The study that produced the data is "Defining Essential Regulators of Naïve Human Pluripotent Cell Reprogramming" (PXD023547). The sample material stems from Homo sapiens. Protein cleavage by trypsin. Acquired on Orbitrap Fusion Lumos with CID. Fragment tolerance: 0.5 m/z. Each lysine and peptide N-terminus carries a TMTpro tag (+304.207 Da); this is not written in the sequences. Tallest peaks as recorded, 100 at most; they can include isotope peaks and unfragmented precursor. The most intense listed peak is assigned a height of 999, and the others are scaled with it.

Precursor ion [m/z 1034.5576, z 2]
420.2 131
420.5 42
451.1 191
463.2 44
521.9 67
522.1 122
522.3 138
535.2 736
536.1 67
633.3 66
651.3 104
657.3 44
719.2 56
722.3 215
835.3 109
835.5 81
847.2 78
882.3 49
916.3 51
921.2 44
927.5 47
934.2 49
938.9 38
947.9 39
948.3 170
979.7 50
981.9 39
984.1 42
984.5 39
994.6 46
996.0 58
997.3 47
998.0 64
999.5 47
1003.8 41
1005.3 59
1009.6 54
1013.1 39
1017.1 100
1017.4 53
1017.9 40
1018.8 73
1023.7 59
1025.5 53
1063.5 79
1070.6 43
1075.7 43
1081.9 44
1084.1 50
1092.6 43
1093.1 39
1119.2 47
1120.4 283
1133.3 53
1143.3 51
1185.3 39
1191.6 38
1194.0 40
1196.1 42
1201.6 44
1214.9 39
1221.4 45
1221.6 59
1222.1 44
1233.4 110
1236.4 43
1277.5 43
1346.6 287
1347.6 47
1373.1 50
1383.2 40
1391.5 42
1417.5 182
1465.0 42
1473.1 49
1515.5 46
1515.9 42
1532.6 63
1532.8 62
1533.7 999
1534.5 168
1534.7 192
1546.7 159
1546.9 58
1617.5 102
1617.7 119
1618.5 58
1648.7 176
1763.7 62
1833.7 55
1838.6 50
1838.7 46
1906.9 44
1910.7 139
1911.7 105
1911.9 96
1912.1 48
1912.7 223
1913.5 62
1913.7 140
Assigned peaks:
420.2 → b1
451.1 → y1
522.3 → y2
535.2 → b2
536.1 → b2 isotope
633.3 → y3-H2O
651.3 → y3
719.2 → b4
722.3 → y4
835.3 → y5
847.2 → b5
916.3 → b6-H2O
934.2 → b6
948.3 → y6
1005.3 → b7
1063.5 → y7
1120.4 → b8
1221.6 → y9
1233.4 → b9
1346.6 → b10
1347.6 → b10 isotope
1417.5 → b11
1533.7 → y12
1534.5 → y12 isotope
1546.7 → b12
1617.7 → b13
1618.5 → b13 isotope
1648.7 → y13
Peptide matches:
1) DDPSQSAN(+0.98)LLAEAK (0.99)
Chemical formula: C76[13C]14H148N18[15N]4O32; Calculated mass: 2067.0981 Da; Mass error: +1.2 ppm; Share of listed intensity explained: 54%; Cleavages seen: 12 of 13; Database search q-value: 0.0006; Measured neutral mass: 2067.101 Da; Order not shown by the fragments: P3-S4